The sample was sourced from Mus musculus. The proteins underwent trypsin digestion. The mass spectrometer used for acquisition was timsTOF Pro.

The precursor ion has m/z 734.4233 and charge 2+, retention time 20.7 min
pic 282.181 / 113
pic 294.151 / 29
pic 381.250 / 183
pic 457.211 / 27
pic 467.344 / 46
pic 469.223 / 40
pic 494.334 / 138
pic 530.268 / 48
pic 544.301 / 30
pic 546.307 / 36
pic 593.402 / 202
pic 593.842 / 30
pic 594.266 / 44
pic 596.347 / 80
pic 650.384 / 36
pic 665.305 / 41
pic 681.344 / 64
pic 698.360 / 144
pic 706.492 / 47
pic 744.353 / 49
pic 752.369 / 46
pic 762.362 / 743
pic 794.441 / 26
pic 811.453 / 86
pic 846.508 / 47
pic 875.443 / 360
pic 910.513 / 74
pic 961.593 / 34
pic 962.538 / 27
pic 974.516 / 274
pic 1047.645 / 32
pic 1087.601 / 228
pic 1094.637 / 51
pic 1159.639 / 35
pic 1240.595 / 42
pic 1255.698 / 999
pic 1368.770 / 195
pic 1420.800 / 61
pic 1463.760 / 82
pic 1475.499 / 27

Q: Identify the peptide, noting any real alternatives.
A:
1. VLPALVIPAHYM[Oxidation]K - 99%

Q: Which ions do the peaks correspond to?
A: {"1255.698": "y11", "762.362": "y6", "875.443": "y7", "974.516": "y8", "1087.601": "y9", "593.402": "b6", "1368.770": "y12", "381.250": "b4", "698.360": "y6-CH4SO", "494.334": "b5", "282.181": "internal LPA", "910.513": "y8-CH4SO", "1094.637": "y10-CH4SO", "706.492": "b7", "594.266": "y4", "665.305": "y5", "469.223": "internal PAHY", "544.301": "y9++", "294.151": "y2", "457.211": "y3"}

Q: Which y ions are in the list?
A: y2, y3, y4, y5, y6, y7, y8, y9, y11 and y12.

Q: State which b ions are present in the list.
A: b4, b5, b6 and b7.

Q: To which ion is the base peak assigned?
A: At m/z 1255.698 the ion is y11, which denotes the last 11 residues (PALVIPAHYMK), charge 1+.